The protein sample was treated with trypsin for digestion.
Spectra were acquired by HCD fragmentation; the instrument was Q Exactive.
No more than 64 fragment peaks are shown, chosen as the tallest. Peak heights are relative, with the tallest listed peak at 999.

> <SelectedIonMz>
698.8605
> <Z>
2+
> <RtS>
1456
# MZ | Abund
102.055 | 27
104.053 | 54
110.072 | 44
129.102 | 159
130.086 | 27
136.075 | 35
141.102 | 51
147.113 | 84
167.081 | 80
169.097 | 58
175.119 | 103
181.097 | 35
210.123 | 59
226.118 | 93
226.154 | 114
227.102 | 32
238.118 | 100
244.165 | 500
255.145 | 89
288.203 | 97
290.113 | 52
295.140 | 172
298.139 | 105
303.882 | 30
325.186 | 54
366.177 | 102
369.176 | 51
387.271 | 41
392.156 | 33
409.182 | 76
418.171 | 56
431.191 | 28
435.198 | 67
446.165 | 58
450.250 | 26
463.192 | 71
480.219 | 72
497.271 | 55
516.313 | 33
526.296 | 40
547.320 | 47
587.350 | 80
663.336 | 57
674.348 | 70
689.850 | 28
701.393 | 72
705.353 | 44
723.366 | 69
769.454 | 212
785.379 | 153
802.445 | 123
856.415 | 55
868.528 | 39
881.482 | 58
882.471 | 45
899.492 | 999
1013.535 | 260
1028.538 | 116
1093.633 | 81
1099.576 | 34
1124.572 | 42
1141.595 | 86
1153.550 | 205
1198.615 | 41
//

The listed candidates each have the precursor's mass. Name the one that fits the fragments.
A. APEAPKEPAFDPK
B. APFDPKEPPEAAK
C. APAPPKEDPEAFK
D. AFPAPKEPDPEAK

A: APEAPKEPAFDPK. b and y ions matched in the spectrum: 11 for A, 5 for B, 3 for C and 3 for D.

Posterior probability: 99%
Fragment matches: 147.113 is y1, 244.165 is y2, 674.348 is y6, 1028.538 is y9, 1099.576 is y10, 663.336 is y12(2+), 169.097 is b2, 298.139 is b3, 369.176 is b4, 723.366 is b7, 1153.550 is b11, 129.102 is y1-H2O, 130.086 is y1-NH3, 226.154 is y2-H2O, 785.379 is y7-H2O, 705.353 is b7-H2O, 141.102 is a2, 689.850 is prec-H2O(2+), 431.191 is internal PAFD, 102.055 is immonium E